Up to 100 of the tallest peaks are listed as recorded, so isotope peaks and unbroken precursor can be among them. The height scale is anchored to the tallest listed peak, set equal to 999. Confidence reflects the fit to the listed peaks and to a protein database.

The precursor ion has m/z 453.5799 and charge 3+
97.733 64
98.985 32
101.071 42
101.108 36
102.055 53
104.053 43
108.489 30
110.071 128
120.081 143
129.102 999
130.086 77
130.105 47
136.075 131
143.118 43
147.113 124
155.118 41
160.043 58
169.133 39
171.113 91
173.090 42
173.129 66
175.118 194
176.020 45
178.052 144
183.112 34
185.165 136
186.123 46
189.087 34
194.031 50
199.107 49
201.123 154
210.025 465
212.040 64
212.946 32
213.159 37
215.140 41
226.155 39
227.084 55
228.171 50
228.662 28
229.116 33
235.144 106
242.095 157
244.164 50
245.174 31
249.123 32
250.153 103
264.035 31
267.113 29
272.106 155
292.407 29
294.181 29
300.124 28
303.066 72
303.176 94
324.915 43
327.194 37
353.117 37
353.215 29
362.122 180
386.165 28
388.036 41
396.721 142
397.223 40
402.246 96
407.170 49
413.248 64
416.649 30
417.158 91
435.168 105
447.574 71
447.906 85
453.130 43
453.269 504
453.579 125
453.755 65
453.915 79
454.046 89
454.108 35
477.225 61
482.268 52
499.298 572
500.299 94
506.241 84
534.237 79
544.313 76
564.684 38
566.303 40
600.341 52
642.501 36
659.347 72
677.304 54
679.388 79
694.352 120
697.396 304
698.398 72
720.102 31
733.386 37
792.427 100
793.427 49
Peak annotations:
ion	m/z
y1+ +R	175.12
y2+ +Q	303.18
y3+ +V	402.25
y4+ +P	499.30
y4++	250.15
y5+ +T	600.34
y6+ +P	697.40
y7++ +K	413.25
y9++ +YV	544.31
b2+ +C[Pyro-carbamidomethyl]K	272.11
b3+ +Y	435.17
b4+ +V	534.24
y4-NH3+	482.27
y6-H2O+	679.39
b3-H2O+	417.16
a3+	407.17
a4+	506.24
precursor-H2O+++	447.57
precursor-NH3+++	447.91
precursor+++	453.58
Imm-Q	101.07
Imm-K	101.11
Imm-Y	136.08
precursor+++ iso1	453.92
y4+ iso1	500.30
y6+ iso1	698.40
Suggested sequence: C[Pyro-carbamidomethyl]KYVKPTPVQR
Estimated confidence: 75%
Not ruled out: none in contention
Measured neutral mass: 1357.718 Da

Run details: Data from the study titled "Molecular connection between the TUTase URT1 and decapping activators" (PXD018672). Source organism: Arabidopsis thaliana. Cleaved with trypsin.